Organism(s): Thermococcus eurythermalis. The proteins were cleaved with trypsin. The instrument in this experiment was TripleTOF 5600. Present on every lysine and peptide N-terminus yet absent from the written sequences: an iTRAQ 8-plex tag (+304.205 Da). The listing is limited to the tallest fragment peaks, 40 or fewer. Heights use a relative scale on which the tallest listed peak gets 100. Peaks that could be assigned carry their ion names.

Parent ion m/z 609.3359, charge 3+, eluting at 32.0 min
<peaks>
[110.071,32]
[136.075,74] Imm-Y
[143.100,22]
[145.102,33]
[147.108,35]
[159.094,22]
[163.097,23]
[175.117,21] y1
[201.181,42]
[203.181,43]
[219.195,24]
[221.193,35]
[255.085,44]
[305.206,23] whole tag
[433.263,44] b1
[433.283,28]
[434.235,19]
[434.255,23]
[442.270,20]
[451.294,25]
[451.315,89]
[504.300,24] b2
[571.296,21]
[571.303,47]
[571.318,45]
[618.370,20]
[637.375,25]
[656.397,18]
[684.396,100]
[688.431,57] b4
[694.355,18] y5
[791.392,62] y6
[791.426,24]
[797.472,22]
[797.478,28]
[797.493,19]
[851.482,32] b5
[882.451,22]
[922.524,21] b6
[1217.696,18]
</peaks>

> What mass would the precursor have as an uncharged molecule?
1824.986 Da. Working: subtract the proton mass 1.00728 from the m/z, then multiply by 3.

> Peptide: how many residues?
13 residues in total.

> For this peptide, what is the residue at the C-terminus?
Arginine, written R.

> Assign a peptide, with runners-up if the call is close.
- QALAYAIPYDQIR (confidence 99%)

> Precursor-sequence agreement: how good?
Referenced to the computed m/z of 609.3420, the error is -10.0 ppm.